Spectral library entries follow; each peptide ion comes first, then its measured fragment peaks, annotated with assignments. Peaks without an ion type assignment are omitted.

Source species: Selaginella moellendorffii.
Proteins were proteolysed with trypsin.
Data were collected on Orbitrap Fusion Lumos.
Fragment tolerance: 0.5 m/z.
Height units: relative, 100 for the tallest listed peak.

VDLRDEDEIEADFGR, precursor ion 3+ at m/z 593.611
232.26 <6> <y2>
347.82 <5> <y6(2+)>
362.33 <9> <y3-NH3>
379.32 <16> <y3>
404.53 <14> <y7(2+)>
484.47 <7> <b4>
486.95 <22> <b8(2+)>
494.40 <41> <y4>
495.41 <8> <y4 isotope>
534.59 <8> <b9-H2O(2+)>
543.51 <54> <b9(2+)>
565.45 <78> <y5>
566.55 <22> <y5 isotope>
608.09 <28> <b10(2+)>
643.67 <31> <b11(2+)>
694.51 <100> <y6>
695.52 <33> <y6 isotope>
700.87 <17> <b12(2+)>
711.49 <18> <b6-NH3>
712.59 <11> <b6-NH3 isotope>
782.91 <9> <y13(2+)>
807.65 <11> <y7>
843.64 <5> <b7>
972.65 <47> <b8>
973.62 <22> <b8 isotope>
1085.78 <19> <b9>
1086.84 <11> <b9 isotope>
Assignment confidence: 99%

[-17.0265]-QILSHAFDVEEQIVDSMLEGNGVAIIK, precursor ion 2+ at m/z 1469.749
562.48 <20> <b5>
633.63 <15> <b6>
771.67 <29> <y8>
772.62 <13> <y8 isotope>
780.57 <14> <b7>
895.67 <45> <b8>
896.71 <16> <b8 isotope>
966.83 <13> <a9>
994.67 <25> <b9>
1013.81 <15> <y10>
1123.84 <21> <b10>
1224.86 <28> <a11>
1231.96 <53> <y12>
1233.16 <14> <y12 isotope>
1252.86 <14> <b11>
1301.54 <18> <y24(2+)>
1347.00 <40> <y13>
1348.18 <22> <y13 isotope>
1362.98 <12> <b12-H2O>
1380.90 <68> <b12>
1381.95 <31> <b12 isotope>
1446.05 <100> <y14>
1447.02 <26> <y14 isotope>
1494.10 <32> <b13>
1495.02 <27> <b13 isotope>
1559.23 <40> <y15>
1592.96 <28> <b14>
1687.31 <12> <y16>
1708.09 <66> <b15>
1709.12 <53> <b15 isotope>
1816.23 <31> <y17>
1817.32 <15> <y17 isotope>
1945.35 <39> <y18>
Assignment confidence: 99%

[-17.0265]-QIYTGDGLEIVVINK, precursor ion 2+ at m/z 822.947
261.21 <16> <y2>
374.32 <36> <y3>
473.40 <80> <y4>
474.35 <13> <y4 isotope>
572.59 <45> <y5>
573.51 <17> <y5 isotope>
661.49 <13> <b6>
685.61 <48> <y6>
686.76 <12> <y6 isotope>
796.63 <17> <y7-H2O>
831.57 <17> <b8>
909.73 <24> <y8-H2O>
927.71 <18> <y8>
942.54 <12> <b9-H2O>
960.64 <56> <b9>
961.68 <18> <b9 isotope>
984.78 <40> <y9>
1073.68 <50> <b10>
1099.92 <12> <y10>
1156.90 <26> <y11>
1172.80 <100> <b11>
1173.87 <43> <b11 isotope>
1253.79 <10> <b12-H2O>
1271.88 <78> <b12>
1272.87 <27> <b12 isotope>
1384.93 <53> <b13>
1386.05 <56> <b13 isotope>
Assignment confidence: 99%

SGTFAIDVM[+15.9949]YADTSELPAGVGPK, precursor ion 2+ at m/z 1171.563
457.42 <26> <y5>
625.58 <100> <y7>
626.42 <30> <y7 isotope>
692.47 <26> <b7>
738.70 <35> <y8>
791.65 <25> <b8>
867.66 <21> <y9>
920.70 <23> <b9-H2O>
938.57 <31> <b9>
954.86 <38> <y10>
955.76 <23> <y10 isotope>
1055.83 <45> <y11>
1056.96 <21> <y11 isotope>
1153.82 <75> <y12-NH3>
1154.72 <44> <y12-NH3 isotope>
1223.87 <29> <y13-H2O>
1224.87 <34> <y13-NH3>
1241.95 <34> <y13>
1242.91 <30> <y13 isotope>
1287.94 <27> <b12>
1388.89 <22> <b13>
1404.99 <84> <y14>
1405.93 <26> <y14 isotope>
1552.03 <61> <y15>
1553.10 <31> <y15 isotope>
1605.01 <31> <b15>
1651.11 <26> <y16>
1700.09 <21> <b16-H2O>
1718.04 <86> <b16>
1719.07 <44> <b16 isotope>
Assignment confidence: 99%

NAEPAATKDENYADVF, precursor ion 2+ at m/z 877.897
720.95 <16> <y13(2+)>
728.50 <6> <y6>
746.15 <67> <b14(2+)>
785.62 <17> <y14(2+)>
795.76 <100> <b15(2+)>
869.20 <11> <precursor-H2O(2+)>
Assignment confidence: 99%